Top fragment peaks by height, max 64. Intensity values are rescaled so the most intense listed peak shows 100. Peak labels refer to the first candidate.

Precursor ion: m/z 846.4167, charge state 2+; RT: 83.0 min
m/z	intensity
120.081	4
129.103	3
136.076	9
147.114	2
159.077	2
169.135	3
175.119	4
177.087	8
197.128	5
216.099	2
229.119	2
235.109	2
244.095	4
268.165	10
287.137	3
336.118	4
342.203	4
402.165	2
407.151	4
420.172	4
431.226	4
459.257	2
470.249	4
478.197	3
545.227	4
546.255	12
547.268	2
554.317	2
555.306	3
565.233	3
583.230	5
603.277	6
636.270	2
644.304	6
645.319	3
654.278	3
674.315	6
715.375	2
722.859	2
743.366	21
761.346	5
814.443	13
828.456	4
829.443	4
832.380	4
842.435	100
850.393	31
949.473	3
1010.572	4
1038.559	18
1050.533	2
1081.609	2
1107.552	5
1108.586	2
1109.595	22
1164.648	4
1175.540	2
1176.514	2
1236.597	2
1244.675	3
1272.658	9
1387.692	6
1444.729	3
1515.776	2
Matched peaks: 842.44 b8, 850.39 y9, 1109.60 b11, 743.37 b7, 1038.56 b10, 814.44 a8, 546.26 internal PVAYD, 268.17 internal PVA, 136.08 immonium Y, 1272.66 b12, 177.09 y2, 603.28 internal PVAYDG, 644.30 b6, 1387.69 b13, 583.23 y6, 197.13 internal VP, 336.12 internal YDG, 832.38 y9-H2O, 470.25 b9^2+, 545.23 b5, 431.23 internal PVAY, 420.17 y5, 244.10 internal DGA, 654.28 y7, 287.14 y4-H2O, 169.14 internal VP-CO, 949.47 y10, 565.23 y6-H2O, 555.31 b11^2+, 1444.73 b14, 715.38 a7, 159.08 y2-H2O, 402.17 y5-H2O, 722.86 b14^2+, 235.11 internal AY, 636.27 y7-H2O, 216.10 internal GAS
Top candidate: SGREDVVVPVAYDGASA (very strong)
Elemental formula: C72H114N20O27
Share of listed intensity explained: 80%
Backbone bonds with an ion: 11 of 16
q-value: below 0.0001
Residues whose order the peaks leave open: S1-D5, S16-A17

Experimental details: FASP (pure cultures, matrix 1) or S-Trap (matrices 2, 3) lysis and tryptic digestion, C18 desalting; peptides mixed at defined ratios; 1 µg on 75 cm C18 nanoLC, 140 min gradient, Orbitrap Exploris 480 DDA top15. Peptides were generated by digestion with trypsin. Fragmentation: HCD; instrument: Orbitrap Exploris 480.